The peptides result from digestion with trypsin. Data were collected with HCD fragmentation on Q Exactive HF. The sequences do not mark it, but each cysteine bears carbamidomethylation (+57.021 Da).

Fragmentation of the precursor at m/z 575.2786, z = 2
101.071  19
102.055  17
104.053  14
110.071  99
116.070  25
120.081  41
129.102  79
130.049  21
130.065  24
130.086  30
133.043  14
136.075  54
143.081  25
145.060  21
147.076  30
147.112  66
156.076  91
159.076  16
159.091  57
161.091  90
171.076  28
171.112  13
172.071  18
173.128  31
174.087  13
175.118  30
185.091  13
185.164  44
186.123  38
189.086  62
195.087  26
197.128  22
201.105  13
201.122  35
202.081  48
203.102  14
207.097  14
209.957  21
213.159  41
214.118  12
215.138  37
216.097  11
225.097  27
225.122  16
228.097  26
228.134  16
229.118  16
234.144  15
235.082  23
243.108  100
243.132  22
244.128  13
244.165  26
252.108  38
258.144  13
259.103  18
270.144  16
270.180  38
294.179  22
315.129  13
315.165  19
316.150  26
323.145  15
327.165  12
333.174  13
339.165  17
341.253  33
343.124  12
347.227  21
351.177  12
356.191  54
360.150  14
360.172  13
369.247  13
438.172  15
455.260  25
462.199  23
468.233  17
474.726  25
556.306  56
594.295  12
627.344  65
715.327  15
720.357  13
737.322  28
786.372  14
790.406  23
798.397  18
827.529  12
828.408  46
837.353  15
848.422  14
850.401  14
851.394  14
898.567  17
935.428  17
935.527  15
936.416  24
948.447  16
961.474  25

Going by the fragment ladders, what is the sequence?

The neutral mass of the precursor (m/z 575.2786, 2+) is 1148.543 Da.

y fragments, read from the C-terminus, starting with one water and one proton (19.018):
y1 156.076: +137.058 = H
y2 243.108: +87.032 = S
y3 356.191: +113.083 = L/I
y4 455.260: +99.069 = V
y5 556.306: +101.046 = T
y6 627.344: +71.038 = A
y7 790.406: +163.062 = Y
y9 961.474: +171.068 = a mass that would fit G + N
Remaining mass between the last y ion and MH+: 188.08 = a mass that would fit G + M, or S + T

Series: b; read from: N-terminus; start: a proton (1.007):
b2 189.086: +188.079 = a mass that would fit G + M, or S + T
b4 360.150: +171.064 = a mass that would fit G + N

What the steps support is [188.079 Da][171.064 Da]YATVLSH; they leave the rest open. L stands for leucine or isoleucine, which have the same mass.

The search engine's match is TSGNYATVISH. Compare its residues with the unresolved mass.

- TS: calculated 188.080, observed 188.079
- GN: calculated 171.064, observed 171.064
The peptide's calculated mass is 1148.546 Da.

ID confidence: almost certain
Ions assigned: 156.076 -> y1; 243.108 -> y2; 356.191 -> y3; 455.260 -> y4; 556.306 -> y5; 627.344 -> y6; 790.406 -> y7; 961.474 -> y9; 189.086 -> b2; 360.150 -> b4; 225.097 -> y2-H2O; 171.076 -> b2-H2O; 228.097 -> b3-H2O; 343.124 -> b4-NH3; 161.091 -> a2; 259.103 -> SGN internal; 110.071 -> imm. H; 136.075 -> imm. Y